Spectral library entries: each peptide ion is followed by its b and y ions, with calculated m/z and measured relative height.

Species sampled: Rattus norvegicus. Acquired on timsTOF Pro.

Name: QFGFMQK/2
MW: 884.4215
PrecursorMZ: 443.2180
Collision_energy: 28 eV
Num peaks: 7
275.1714 313 y2
333.1557 878 b3
406.2119 545 y3
480.2242 434 b4
553.2803 494 y4
610.3018 999 y5
757.3702 686 y6

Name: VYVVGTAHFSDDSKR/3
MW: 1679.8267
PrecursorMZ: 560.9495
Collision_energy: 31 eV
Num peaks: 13
263.1390 672 b2
390.2459 646 y3
496.2332 210 y8++
505.2729 999 y4
531.7518 714 y9++
610.7864 848 y11++
660.3206 831 y12++
707.3318 714 y6
709.8548 604 y13++
791.3864 579 y14++
854.4003 160 y7
1220.5654 294 y11
1319.6339 218 y12

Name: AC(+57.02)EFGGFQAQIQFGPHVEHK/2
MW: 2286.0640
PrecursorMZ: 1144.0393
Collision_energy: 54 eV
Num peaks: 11
284.1717 939 y2
413.2143 999 y3
622.2290 863 b6
803.4159 575 y7
897.3560 741 b8
1078.5428 923 y9
1096.4517 651 b10
1191.6270 151 y10
1209.5358 348 b11
1337.5944 318 b12
1390.7227 469 y12